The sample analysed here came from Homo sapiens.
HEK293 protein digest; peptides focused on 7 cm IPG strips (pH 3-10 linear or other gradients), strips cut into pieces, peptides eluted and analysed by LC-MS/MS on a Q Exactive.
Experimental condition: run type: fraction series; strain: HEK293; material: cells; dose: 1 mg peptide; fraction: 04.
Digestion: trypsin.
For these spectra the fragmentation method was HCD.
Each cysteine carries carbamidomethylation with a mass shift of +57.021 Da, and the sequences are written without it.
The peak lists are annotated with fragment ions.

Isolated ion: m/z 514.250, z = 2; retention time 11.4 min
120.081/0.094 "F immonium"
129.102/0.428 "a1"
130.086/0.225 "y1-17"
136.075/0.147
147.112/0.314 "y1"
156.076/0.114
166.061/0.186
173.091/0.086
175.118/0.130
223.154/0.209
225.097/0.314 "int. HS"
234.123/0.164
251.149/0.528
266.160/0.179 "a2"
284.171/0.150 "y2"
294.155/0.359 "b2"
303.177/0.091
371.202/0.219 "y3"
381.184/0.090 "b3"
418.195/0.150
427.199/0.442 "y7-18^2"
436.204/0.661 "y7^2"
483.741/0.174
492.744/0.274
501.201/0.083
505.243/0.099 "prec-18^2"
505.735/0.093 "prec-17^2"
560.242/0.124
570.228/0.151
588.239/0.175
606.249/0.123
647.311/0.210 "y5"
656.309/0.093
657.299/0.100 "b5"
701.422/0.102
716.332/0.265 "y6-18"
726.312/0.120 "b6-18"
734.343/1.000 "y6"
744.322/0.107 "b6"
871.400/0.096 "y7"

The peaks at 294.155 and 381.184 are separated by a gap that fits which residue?
A difference of 87.029 is observed; it matches serine (S), residue mass 87.032.

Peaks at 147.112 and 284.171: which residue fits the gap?
gap=137.059; residue=histidine (H); residue mass=137.059

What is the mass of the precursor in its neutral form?
1026.485 Da = 2 × (m/z − 1.00728).

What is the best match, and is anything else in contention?
[+43.0058]-LHSFESHK, 99%

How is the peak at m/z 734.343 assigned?
m/z 734.343 corresponds to y6, i.e. the last 6 residues (SFESHK), charge 1+.

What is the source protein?
Histone-binding protein RBBP4 (RBBP4, Q09028), residues 310 to 317.